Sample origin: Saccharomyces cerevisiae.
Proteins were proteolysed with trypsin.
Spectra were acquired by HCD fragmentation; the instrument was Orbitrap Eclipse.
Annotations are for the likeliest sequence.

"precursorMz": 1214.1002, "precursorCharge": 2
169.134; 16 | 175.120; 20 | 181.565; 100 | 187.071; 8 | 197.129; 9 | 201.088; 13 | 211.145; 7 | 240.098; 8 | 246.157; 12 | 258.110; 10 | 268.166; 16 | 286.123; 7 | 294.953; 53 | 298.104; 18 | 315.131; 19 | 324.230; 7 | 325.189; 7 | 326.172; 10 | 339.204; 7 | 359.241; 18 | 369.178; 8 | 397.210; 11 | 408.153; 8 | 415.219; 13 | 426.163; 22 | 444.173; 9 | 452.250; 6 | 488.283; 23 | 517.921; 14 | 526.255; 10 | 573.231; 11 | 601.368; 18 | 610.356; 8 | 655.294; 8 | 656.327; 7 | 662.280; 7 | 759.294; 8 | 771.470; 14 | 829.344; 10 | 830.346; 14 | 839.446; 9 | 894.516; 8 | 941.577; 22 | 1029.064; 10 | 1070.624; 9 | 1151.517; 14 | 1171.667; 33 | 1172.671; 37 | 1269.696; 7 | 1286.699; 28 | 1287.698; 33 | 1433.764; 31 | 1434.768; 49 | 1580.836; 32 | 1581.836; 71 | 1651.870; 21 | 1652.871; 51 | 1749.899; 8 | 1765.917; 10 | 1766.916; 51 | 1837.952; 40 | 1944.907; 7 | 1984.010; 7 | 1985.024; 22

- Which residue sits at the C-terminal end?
  Arginine (R)

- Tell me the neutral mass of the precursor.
  The neutral mass is 2426.186 Da, from (m/z − 1.00728) × 2.

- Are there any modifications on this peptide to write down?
  Yes, it is modified: acetylation on K14 and acetylation on K15.

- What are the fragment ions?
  [(175.120, "y1 +R"), (246.157, "y2 +A"), (359.241, "y3 +I"), (488.283, "y4 +E"), (601.368, "y5 +I"), (771.470, "y6 +K[Acetyl]"), (941.577, "y7 +K[Acetyl]"), (1070.624, "y8 +E"), (1171.667, "y9 +T"), (1286.699, "y10 +D"), (1433.764, "y11 +F"), (1580.836, "y12 +F"), (1651.870, "y13 +A"), (1765.917, "y14 +N"), (1984.010, "y16 +FA"), (187.071, "b2 +EG"), (444.173, "b4 +EQ"), (662.280, "b6 +FA"), (298.104, "b3-H2O"), (426.163, "b4-H2O"), (573.231, "b5-H2O"), (759.294, "b7-NH3"), (829.344, "b8-H2O"), (315.131, "int GEQ"), (1172.671, "y9 isotope"), (1287.698, "y10 isotope"), (1434.768, "y11 isotope")]

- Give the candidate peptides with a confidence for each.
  {"EGEQFANAFFDTEK[Acetyl]K[Acetyl]IEIAR": "90%"}

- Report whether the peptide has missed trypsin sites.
  Zero.

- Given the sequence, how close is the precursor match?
  The m/z calculates to 1214.0950, so the error is +4.3 ppm.

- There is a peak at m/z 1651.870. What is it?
  The annotation at m/z 1651.870 is y13, which stands for the last 13 residues (AFFDTEKKIEIAR), charge 1+.

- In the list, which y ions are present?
  y1, y2, y3, y4, y5, y6, y7, y8, y9, y10, y11, y12, y13, y14 and y16.